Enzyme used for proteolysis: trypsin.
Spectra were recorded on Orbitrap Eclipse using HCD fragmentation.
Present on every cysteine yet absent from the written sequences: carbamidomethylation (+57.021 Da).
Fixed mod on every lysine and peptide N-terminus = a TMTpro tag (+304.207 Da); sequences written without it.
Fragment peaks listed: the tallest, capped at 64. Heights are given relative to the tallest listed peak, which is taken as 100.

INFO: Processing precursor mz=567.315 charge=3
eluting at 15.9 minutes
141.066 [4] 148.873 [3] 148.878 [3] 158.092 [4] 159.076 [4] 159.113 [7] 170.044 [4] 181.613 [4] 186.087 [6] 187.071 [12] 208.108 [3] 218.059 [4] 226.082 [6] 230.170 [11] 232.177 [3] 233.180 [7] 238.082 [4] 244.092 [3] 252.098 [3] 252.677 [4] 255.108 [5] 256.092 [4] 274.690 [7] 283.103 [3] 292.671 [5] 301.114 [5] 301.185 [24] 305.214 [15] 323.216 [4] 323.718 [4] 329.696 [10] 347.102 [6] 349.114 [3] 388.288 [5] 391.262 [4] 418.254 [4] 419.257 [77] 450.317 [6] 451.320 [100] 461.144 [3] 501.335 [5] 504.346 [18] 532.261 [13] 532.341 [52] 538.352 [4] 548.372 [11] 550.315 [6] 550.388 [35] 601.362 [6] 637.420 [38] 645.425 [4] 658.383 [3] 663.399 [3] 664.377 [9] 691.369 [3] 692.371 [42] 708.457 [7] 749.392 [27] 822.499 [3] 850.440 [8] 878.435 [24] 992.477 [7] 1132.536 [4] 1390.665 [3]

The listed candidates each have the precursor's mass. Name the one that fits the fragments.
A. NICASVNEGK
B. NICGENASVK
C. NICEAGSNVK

Answer: B
Matched b and y ions: 5 for A, 11 for B and 5 for C.

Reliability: confident, 99%
Identified fragments: 141.066 = internal-AS-H2O, 158.092 = internal-NA-CO, 159.076 = internal-AS, 186.087 = internal-NA, 187.071 = internal-GE, 218.059 = internal-CG, 226.082 = internal-EN-H2O, 244.092 = internal-EN, 283.103 = internal-GEN-H2O, 301.114 = internal-GEN, 305.214 = cleaved tag, 347.102 = internal-CGE, 391.262 = a1, 419.257 = b1, 451.320 = y1, 461.144 = internal-CGEN, 504.346 = a2, 532.341 = b2, 550.388 = y2, 637.420 = y3, 664.377 = a3, 692.371 = b3, 708.457 = y4, 749.392 = b4, 822.499 = y5, 850.440 = a5, 878.435 = b5, 992.477 = b6, 1132.536 = b8-H2O